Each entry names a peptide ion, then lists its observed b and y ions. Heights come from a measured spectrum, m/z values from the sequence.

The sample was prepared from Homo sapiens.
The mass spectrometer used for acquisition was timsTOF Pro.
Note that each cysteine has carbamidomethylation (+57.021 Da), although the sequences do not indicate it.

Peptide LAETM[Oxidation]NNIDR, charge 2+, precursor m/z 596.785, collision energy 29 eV
314.171 [92%] (b3)
403.230 [36%] (y3)
517.273 [80%] (y4)
562.254 [100%] (b5)
631.316 [61%] (y5)
778.351 [34%] (y6)
879.399 [82%] (y7)
1008.441 [69%] (y8)
1079.479 [64%] (y9)

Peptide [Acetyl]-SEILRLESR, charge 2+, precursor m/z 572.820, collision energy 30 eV
259.092 [17%] (b2)
372.177 [57%] (b3)
485.261 [37%] (b4)
660.379 [67%] (y5)
773.463 [100%] (y6)
886.547 [36%] (y7)

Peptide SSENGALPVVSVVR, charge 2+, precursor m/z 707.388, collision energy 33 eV
304.114 [27%] (b3)
418.157 [30%] (b4)
460.288 [11%] (y4)
475.178 [22%] (b5)
546.215 [24%] (b6)
559.356 [26%] (y5)
658.425 [27%] (y6)
659.299 [16%] (b7)
755.477 [100%] (y7)
756.352 [31%] (b8)
868.561 [21%] (y8)
939.599 [14%] (y9)
996.620 [3%] (y10)
1041.521 [16%] (b11)
1110.663 [11%] (y11)

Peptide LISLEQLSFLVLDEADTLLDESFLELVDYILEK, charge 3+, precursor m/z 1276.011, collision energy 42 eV
389.239 [75%] (y3)
502.324 [37%] (y4)
665.387 [55%] (y5)
684.393 [14%] (b6)
780.414 [40%] (y6)
879.482 [100%] (y7)
884.509 [62%] (b8)
1144.661 [32%] (b10)

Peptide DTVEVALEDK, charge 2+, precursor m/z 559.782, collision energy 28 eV
217.082 [57%] (b2)
316.150 [33%] (b3)
391.182 [29%] (y3)
445.193 [40%] (b4)
504.266 [19%] (y4)
544.261 [33%] (b5)
575.304 [25%] (y5)
674.372 [31%] (y6)
728.383 [18%] (b7)
803.415 [100%] (y7)
902.483 [32%] (y8)
1003.531 [32%] (y9)

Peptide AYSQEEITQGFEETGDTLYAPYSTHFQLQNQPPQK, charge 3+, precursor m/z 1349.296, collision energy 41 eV
372.224 [30%] (y3)
450.198 [59%] (b4)
469.277 [62%] (y4)
579.241 [31%] (b5)
597.336 [48%] (y5)
708.284 [52%] (b6)
733.381 [67%] (y12^2)
776.897 [7%] (y13^2)
821.368 [42%] (b7)
906.955 [93%] (y15^2)
922.415 [34%] (b8)
942.474 [100%] (y16^2)
1080.547 [64%] (y18^2)
1107.495 [34%] (b10)
1131.071 [58%] (y19^2)
1227.648 [13%] (y10)

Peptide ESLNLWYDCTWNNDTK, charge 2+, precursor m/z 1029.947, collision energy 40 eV
363.187 [57%] (y3)
444.209 [35%] (b4)
477.230 [62%] (y4)
557.293 [100%] (b5)
591.273 [45%] (y5)
743.372 [32%] (b6)
777.353 [47%] (y6)
878.400 [32%] (y7)
1021.463 [21%] (b8)
1038.431 [53%] (y8)
1153.458 [50%] (y9)
1181.493 [27%] (b9)
1316.521 [38%] (y10)
1502.600 [60%] (y11)

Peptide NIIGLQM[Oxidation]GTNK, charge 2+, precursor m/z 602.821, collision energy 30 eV
261.156 [58%] (y2)
341.218 [100%] (b3)
398.240 [46%] (b4)
419.225 [80%] (y4)
511.324 [58%] (b5)
566.260 [81%] (y5)
694.319 [58%] (y6)
807.403 [30%] (y7)
864.424 [77%] (y8)
977.508 [90%] (y9)

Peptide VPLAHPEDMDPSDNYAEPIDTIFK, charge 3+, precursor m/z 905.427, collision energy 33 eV
294.181 [62%] (y2)
407.265 [58%] (y3)
417.242 [61%] (y7^2)
481.763 [62%] (y8^2)
518.309 [77%] (b5)
623.340 [41%] (y5)
702.809 [45%] (b13^2)
744.404 [46%] (b7)
759.830 [51%] (b14^2)
805.391 [67%] (y14^2)
833.477 [100%] (y7)
841.362 [96%] (b15^2)
859.431 [36%] (b8)
876.880 [23%] (b16^2)
941.402 [66%] (b17^2)
962.519 [34%] (y8)
1033.556 [55%] (y9)
1098.986 [45%] (y19^2)
1105.498 [48%] (b10)
1196.620 [45%] (y10)

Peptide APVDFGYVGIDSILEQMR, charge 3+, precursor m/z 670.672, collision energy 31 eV
268.166 [31%] (b3)
306.159 [44%] (y2)
383.193 [42%] (b4)
434.218 [36%] (y3)
496.247 [23%] (y8^2)
530.261 [38%] (b5)
563.261 [49%] (y4)
587.282 [36%] (b6)
676.345 [100%] (y5)
750.346 [4%] (b7)
789.429 [37%] (y6)
849.414 [21%] (b8)
876.461 [55%] (y7)
906.436 [33%] (b9)
991.488 [22%] (y8)
1019.520 [5%] (b10)
1104.572 [32%] (y9)
1134.547 [14%] (b11)
1161.593 [21%] (y10)
1221.579 [25%] (b12)
1334.663 [18%] (b13)

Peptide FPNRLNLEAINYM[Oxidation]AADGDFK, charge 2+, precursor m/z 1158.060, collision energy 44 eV
466.230 [65%] (y4)
515.273 [100%] (b4)
652.294 [49%] (y6)
723.331 [79%] (y7)
870.366 [99%] (y8)
1147.472 [21%] (y10)

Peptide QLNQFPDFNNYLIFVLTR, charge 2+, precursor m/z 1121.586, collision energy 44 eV
389.251 [82%] (y3)
484.251 [100%] (b4)
488.319 [87%] (y4)
631.320 [55%] (b5)
635.388 [78%] (y5)
748.472 [69%] (y6)
1138.662 [66%] (y9)

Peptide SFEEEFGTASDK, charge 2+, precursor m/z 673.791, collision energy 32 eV
235.108 [62%] (b2)
349.172 [43%] (y3)
364.150 [31%] (b3)
420.209 [69%] (y4)
493.193 [70%] (b4)
521.257 [57%] (y5)
578.278 [100%] (y6)
622.235 [52%] (b5)
725.346 [92%] (y7)
769.304 [26%] (b6)
854.389 [44%] (y8)
927.373 [23%] (b8)
983.432 [82%] (y9)
1112.474 [40%] (y10)